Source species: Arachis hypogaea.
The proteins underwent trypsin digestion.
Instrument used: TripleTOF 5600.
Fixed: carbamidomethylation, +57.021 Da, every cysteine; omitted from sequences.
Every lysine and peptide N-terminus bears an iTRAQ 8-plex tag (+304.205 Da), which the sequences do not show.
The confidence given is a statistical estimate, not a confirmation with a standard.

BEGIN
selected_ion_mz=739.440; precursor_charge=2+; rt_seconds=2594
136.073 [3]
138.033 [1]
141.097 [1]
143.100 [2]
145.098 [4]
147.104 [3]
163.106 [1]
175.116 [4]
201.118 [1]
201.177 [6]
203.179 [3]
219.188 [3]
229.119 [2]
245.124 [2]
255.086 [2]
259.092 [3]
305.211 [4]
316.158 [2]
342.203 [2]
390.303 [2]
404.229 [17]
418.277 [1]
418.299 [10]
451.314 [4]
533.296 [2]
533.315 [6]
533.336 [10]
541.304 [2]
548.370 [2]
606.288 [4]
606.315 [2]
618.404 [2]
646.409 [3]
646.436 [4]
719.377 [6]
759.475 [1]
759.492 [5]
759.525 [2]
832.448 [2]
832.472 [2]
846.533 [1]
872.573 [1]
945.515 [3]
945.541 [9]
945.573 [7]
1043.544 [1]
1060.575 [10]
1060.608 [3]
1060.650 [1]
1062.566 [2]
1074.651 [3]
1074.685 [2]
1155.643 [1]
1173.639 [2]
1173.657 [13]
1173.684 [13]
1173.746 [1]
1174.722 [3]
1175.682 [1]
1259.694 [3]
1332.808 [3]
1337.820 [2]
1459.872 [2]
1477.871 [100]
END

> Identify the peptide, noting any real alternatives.
LDLLLSDAASR
Assignment confidence: very high

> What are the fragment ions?
175.116 (y1) | 245.124 (y2-NH3) | 316.158 (y3-NH3) | 342.203 (int(DLL)) | 390.303 (a1) | 404.229 (y4) | 418.299 (b1) | 533.315 (b2) | 606.288 (y6) | 618.404 (a3) | 646.409 (b3) | 719.377 (y7) | 759.492 (b4) | 832.448 (y8) | 872.573 (b5) | 945.541 (y9) | 1043.544 (y10-NH3) | 1060.575 (y10) | 1074.651 (b7)

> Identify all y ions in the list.
y1, y4, y6, y7, y8, y9 and y10.

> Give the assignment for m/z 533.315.
Peak at m/z 533.315, assigned b2: the first 2 residues (LD), charge 1+.

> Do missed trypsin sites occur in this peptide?
The peptide contains none.

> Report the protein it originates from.
Adenylosuccinate synthetase, chloroplastic (PURA, A0A444ZJY2), residues 223 to 233.